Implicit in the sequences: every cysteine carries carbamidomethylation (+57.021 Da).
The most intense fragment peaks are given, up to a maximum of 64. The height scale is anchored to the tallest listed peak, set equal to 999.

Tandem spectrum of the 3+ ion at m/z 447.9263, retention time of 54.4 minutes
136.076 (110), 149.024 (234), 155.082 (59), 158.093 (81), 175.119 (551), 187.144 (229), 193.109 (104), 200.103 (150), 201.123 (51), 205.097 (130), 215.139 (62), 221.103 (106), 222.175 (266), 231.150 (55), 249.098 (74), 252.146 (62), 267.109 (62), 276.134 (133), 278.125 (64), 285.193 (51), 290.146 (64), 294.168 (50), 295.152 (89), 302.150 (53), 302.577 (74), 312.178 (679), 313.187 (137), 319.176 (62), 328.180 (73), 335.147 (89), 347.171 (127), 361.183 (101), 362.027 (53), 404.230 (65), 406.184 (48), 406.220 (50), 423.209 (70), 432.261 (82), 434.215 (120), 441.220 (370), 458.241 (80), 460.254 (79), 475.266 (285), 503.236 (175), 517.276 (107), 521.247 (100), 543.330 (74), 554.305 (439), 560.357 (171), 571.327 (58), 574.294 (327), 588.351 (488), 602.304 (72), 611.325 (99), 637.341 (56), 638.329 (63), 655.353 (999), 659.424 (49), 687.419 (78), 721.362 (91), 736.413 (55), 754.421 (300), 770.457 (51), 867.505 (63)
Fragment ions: no assignments
Ranked matches: unidentified
Neutral mass: 1340.757 Da

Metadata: The sample derives from Cajanus cajan. Recorded for this sample: material: leaf. enzyme=trypsin. Instrument = Q Exactive HF.